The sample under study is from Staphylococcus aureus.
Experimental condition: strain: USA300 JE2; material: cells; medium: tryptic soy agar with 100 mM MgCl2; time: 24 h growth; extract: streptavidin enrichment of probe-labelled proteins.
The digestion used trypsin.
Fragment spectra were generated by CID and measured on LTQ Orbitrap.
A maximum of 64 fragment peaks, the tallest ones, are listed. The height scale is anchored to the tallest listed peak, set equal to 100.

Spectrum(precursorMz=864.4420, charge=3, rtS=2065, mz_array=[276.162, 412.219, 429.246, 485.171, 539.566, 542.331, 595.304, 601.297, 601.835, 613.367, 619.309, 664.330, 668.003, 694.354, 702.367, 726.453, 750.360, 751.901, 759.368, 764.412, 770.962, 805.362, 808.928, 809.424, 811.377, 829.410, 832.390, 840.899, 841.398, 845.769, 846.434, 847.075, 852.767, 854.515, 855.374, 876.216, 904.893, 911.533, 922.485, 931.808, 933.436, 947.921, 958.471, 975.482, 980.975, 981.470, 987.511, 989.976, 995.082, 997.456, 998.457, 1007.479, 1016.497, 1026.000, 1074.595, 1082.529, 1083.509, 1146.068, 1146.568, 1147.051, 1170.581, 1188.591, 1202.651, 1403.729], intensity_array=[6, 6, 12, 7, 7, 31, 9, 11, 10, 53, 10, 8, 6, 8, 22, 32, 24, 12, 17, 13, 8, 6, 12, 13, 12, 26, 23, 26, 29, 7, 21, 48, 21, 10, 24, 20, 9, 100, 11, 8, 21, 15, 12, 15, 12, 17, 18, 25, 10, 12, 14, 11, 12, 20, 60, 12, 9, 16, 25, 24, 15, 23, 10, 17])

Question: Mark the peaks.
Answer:
| m/z | ion |
|---|---|
| 429.246 | y4 |
| 542.331 | y5 +I |
| 613.367 | y6 +A |
| 726.453 | y7 +L |
| 854.515 | y8 +Q |
| 911.533 | y9 +G |
| 1074.595 | y10 +Y |
| 1202.651 | y11 +Q |
| 601.835 | y11(2+) |
| 1403.729 | y13 +SN |
| 702.367 | y13(2+) |
| 751.901 | y14(2+) +V |
| 808.928 | y15(2+) +N |
| 922.485 | y17(2+) +VQ |
| 619.309 | b5 |
| 975.482 | b8 +EVQ |
| 1188.591 | b10 +NV |
| 759.368 | b13(2+) +SNQ |
| 840.899 | b14(2+) +Y |
| 933.436 | b16(2+) +GQ |
| 989.976 | b17(2+) +L |
| 1146.068 | b20(2+) +AIQ |
| 412.219 | y4-17 |
| 601.297 | b5-18 |
| 829.410 | b7-18 |
| 1170.581 | b10-18 |
| 750.360 | b13-18(2+) |
| 832.390 | b14-17(2+) |
| 980.975 | b17-18(2+) |
| 981.470 | b17-17(2+) |
| 1016.497 | b18-18(2+) |
| 809.424 | y15(2+) 13C |
| 841.398 | b14(2+) 13C |
| 1146.568 | b20(2+) 13C |

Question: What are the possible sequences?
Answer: EKFDVEVQNVSNQYGQLAIQGPK
Certainty: near certain
Lower-ranked matches: none

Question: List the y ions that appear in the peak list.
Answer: y4, y5, y6, y7, y8, y9, y10, y11, y13, y14, y15 and y17.